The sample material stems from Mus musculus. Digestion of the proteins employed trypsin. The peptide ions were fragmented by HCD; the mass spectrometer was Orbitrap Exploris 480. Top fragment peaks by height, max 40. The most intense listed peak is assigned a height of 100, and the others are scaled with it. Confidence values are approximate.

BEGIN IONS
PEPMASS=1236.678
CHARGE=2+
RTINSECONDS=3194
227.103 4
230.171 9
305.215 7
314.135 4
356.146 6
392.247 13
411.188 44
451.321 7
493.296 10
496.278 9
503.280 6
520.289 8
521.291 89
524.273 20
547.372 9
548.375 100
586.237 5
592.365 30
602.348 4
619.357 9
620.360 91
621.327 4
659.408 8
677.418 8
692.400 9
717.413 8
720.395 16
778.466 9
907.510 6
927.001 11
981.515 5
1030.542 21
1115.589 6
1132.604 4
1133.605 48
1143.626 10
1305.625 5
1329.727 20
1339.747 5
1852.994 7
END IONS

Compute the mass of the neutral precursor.
First m/z − 1.00728, then × 2: 2471.341 Da.

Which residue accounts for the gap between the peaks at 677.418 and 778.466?
The spacing comes out at 101.048. That corresponds to threonine (T), residue mass 101.048.

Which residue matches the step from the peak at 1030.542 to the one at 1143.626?
With a residue mass of 113.084, leucine or isoleucine (L/I) matches the gap of 113.084.

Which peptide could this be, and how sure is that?
(+304.21)-SEVPPTDIPVPEETEPK(+304.21) [very strong]

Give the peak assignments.
548.375 = y2 | 620.360 = b3 | 521.291 = b2 | 1133.605 = y7 | 411.188 = int. PPTD | 592.365 = a3 | 1030.542 = b7 | 524.273 = int. PPTDI | 1329.727 = y9 | 392.247 = b1 | 927.001 = y14++ | 493.296 = a2 | 1143.626 = b8 | 778.466 = y4 | 677.418 = y3 | 717.413 = b4 | 659.408 = y3-H2O | 451.321 = y1 | 305.215 = intact tag | 1852.994 = y14 | 907.510 = y5 | 356.146 = int. PEE | 1115.589 = y7-H2O | 503.280 = b2-H2O | 586.237 = int. PEETE | 1339.747 = b10 | 602.348 = b3-H2O | 314.135 = int. PTD | 621.327 = int. PPTDIP | 227.103 = int. PE

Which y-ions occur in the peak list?
y1, y2, y3, y4, y5, y7, y9 and y14.

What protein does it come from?
Glucosidase 2 subunit beta (Prkcsh, O08795), residues 282 to 298 (not unique: other genes encoding it, 2).